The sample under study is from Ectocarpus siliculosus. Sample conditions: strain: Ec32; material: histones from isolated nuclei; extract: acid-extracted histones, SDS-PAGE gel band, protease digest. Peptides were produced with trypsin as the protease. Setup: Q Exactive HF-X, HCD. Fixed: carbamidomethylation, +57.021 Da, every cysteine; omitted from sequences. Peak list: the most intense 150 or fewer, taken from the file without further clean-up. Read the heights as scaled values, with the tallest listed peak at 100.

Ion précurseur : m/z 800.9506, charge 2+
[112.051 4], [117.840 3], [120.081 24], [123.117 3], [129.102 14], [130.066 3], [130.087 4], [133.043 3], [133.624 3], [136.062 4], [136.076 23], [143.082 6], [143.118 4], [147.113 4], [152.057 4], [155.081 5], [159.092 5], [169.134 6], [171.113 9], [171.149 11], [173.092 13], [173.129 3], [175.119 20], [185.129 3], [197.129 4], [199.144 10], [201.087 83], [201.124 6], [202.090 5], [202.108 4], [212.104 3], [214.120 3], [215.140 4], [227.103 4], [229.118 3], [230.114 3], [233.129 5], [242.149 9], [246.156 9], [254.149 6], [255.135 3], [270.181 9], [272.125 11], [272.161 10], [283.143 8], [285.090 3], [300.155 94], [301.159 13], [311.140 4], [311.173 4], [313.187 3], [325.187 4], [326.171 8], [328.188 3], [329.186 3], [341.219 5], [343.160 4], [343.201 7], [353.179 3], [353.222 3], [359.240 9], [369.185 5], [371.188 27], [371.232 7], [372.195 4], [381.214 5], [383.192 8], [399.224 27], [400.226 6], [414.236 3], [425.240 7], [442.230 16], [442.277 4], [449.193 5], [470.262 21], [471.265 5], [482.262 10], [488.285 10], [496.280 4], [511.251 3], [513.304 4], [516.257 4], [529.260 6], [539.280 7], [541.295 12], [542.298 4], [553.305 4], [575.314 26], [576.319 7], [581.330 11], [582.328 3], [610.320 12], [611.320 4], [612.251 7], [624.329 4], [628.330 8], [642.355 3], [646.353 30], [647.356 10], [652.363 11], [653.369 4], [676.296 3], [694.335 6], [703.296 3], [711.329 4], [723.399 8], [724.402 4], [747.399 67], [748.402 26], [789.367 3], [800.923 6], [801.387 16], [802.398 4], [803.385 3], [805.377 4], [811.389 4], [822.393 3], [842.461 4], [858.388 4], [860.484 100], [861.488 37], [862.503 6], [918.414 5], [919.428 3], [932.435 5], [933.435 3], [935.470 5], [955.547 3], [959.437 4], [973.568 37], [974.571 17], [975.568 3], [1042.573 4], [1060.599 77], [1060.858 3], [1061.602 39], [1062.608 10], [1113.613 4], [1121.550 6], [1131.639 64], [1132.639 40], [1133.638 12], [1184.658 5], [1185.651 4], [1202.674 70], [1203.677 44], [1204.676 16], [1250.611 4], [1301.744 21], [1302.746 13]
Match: AEVVAASILTASEIAR
Reliability: 0.99
Calculated monoisotopic mass: 1599.8832 Da; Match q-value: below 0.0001; Species: Ectocarpus siliculosus
Identified fragments: 175.119 = y1; 246.156 = y2; 359.240 = y3; 488.285 = y4; 575.314 = y5; 646.353 = y6; 747.399 = y7; 860.484 = y8; 973.568 = y9; 1060.599 = y10; 1131.639 = y11; 1202.674 = y12; 1301.744 = y13; 201.087 = b2; 300.155 = b3; 399.224 = b4; 470.262 = b5; 541.295 = b6; 628.330 = b7; 955.547 = b10; 1113.613 = b12; 1184.658 = y12-18; 381.214 = b4-18; 610.320 = b7-18; 723.399 = b8-18; 173.092 = a2; 272.161 = a3; 371.232 = a4; 513.304 = a6; 143.082 = int. AA; 143.118 = int. VA-28; 171.113 = int. VA; 171.149 = int. VV-28; 173.129 = int. SI-28; 185.129 = int. IA; 197.129 = int. LT-18; 199.144 = int. VV; 201.124 = int. SI; 212.104 = int. AAS-18; 215.140 = int. LT; 229.118 = int. EV; 230.114 = int. AAS; 242.149 = int. VAA; 270.181 = int. VVA; 328.188 = int. EVV; 341.219 = int. VVAA; 202.090 = b2+i; 301.159 = b3+i; 400.226 = b4+i; 471.265 = b5+i; 542.298 = b6+i; 576.319 = y5+i; 611.320 = b7-18+i; 647.356 = y6+i; 724.402 = b8-18+i; 748.402 = y7+i; 861.488 = y8+i; 974.571 = y9+i; 975.568 = y9+2i; 1061.602 = y10+i; 1062.608 = y10+2i; 1132.639 = y11+i; 1133.638 = y11+2i; 1185.651 = y12-18+i; 1203.677 = y12+i; 1204.676 = y12+2i; 1302.746 = y13+i